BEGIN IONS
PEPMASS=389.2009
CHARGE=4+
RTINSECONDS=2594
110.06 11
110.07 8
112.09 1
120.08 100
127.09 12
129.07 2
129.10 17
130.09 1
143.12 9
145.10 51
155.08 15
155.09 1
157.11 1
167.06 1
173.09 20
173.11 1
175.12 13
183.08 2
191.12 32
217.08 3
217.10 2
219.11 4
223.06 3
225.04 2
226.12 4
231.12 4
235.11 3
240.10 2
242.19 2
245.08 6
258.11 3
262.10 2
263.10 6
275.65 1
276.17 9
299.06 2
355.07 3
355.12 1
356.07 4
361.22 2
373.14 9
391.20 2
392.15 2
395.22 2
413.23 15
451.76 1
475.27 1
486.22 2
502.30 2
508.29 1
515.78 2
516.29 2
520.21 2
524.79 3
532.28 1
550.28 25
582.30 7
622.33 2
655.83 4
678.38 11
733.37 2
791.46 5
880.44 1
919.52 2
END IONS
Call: ATAFDEQLKHHTR
ID confidence: confident
Modified residues: none; Monoisotopic mass: 1552.7746 Da; Matched intensity: 80%; Bonds covered: 11 of 12; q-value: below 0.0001; Protein: G domain-containing protein (LtaPh_3551800, A0A640KTU8)
Labelled peaks: H immonium (110.07), R-17 immonium (112.09), F immonium (120.08), a2 (145.10), b2-18 (155.08), y1-18 (157.11), b2 (173.09), y1 (175.12), int AF-28 (191.12), int DE-28 (217.08), int AF (219.11), b3-18 (226.12), int FD-28 (235.11), int EQ-18 (240.10), int LK (242.19), int DE (245.08), int EQ (258.11), int FD (263.10), y4(2+) (275.65), y2 (276.17), int DEQ-18 (355.12), int DEQ (373.14), b4 (391.20), y3-18 (395.22), y3 (413.23), int DEQL (486.22), y8-18(2+) (515.78), y8-18(2+) M+1 (516.29), int FDEQ (520.21), y8(2+) (524.79), y4-18 (532.28), y4 (550.28), y9(2+) (582.30), y10(2+) (655.83), y5 (678.38), y6 (791.46), y7 (919.52)

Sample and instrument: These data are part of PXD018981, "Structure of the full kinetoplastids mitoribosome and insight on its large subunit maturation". The study's record names Leishmania tarentolae and Trypanosoma cruzi cruzi. Protease: trypsin. The instrument in this experiment was Q Exactive; ions were fragmented by HCD.